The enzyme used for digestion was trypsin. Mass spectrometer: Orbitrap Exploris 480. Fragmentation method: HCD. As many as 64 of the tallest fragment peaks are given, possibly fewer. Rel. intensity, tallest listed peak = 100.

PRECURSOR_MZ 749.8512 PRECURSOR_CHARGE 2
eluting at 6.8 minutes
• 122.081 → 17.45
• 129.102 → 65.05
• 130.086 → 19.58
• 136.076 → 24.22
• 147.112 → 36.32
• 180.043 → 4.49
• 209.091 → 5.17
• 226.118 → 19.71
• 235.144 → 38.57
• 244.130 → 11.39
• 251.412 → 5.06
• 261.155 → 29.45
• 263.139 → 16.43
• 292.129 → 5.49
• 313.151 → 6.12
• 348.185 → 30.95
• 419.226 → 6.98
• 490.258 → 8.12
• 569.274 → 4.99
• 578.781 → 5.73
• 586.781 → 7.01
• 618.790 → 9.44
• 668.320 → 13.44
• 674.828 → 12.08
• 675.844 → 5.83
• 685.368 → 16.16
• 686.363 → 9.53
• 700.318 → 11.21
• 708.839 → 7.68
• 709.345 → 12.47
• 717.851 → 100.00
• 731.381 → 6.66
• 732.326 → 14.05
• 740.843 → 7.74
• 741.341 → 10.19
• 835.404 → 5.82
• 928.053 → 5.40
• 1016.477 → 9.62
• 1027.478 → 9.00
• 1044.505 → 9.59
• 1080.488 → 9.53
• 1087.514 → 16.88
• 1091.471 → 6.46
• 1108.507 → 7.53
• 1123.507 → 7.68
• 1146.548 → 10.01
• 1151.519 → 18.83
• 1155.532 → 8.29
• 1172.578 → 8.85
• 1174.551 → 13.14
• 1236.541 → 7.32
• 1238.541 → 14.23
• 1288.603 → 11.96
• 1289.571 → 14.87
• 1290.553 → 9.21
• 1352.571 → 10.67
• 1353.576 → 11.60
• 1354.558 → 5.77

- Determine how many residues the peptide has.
  The peptide has 13 residues.

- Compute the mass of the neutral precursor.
  (m/z − 1.00728) × 2 = 1497.688 Da.

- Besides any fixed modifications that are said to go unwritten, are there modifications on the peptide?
  Yes. Reportable: oxidation on M8.

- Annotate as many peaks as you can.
  147.11 (y1+); 261.16 (y2+); 348.19 (y3+); 419.23 (y4+); 490.26 (y5+); 1108.51 (y10+); 1236.54 (y11+); 618.79 (y11++); 700.32 (y12++); 263.14 (b2+); 1080.49 (b9+); 1151.52 (b10+); 1238.54 (b11+); 1352.57 (b12+); 129.10 (y1-H2O+); 130.09 (y1-NH3+); 244.13 (y2-NH3+); 1044.51 (y10-CH4SO+); 1091.47 (y10-NH3+); 586.78 (y11-CH4SO++); 668.32 (y12-CH4SO++); 1016.48 (b9-CH4SO+); 1087.51 (b10-CH4SO+); 1174.55 (b11-CH4SO+); 235.14 (a2+); 717.85 (p-CH4SO++); 740.84 (p-H2O++); 741.34 (p-NH3++); 292.13 (internal-YQ); 136.08 (imm Y); 1353.58 (b12+ M+1)

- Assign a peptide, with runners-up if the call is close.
  VYQGEREM[Oxidation]AASNK
Confidence: 99%
Lower-ranked matches: none

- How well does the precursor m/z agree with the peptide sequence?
  With a calculated m/z of 749.8514, the error comes to -0.2 ppm.